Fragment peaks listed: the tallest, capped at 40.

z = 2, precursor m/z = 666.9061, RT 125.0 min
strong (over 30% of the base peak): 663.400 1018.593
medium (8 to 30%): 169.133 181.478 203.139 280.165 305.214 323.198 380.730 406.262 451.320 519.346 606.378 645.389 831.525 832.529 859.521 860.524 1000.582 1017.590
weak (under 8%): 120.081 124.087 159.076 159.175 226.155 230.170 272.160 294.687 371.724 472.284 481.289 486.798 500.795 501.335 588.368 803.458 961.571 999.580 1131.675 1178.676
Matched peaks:
mz,ion
203.14,y2
406.26,b1
519.35,b2
606.38,b3
663.40,b4
859.52,b6
1017.59,b8
501.34,b2-18
588.37,b3-18
645.39,b4-18
999.58,b8-18
831.53,a6
159.08,int TG
272.16,int TGL
305.21,intact tag
Putative IDs:
* (tmtpro)-TLSGPVTGLLA	very high, 99%
Formula: C54[13C]7H106N12[15N]2O18 | Calculated monoisotopic mass: 1331.7985 Da | Precursor error: -0.6 ppm | Backbone bonds with an ion: 7 of 10 | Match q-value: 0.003

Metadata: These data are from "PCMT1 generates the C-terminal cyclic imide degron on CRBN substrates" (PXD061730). Species listed for the study: Homo sapiens and Mus musculus. Sample details: run type: fraction series; material: hippocampus; tmt channels: wild type and Crbn knockout mice (4 each); fraction: 7. Enzyme: trypsin. Recorded with HCD fragmentation (instrument: Orbitrap Eclipse).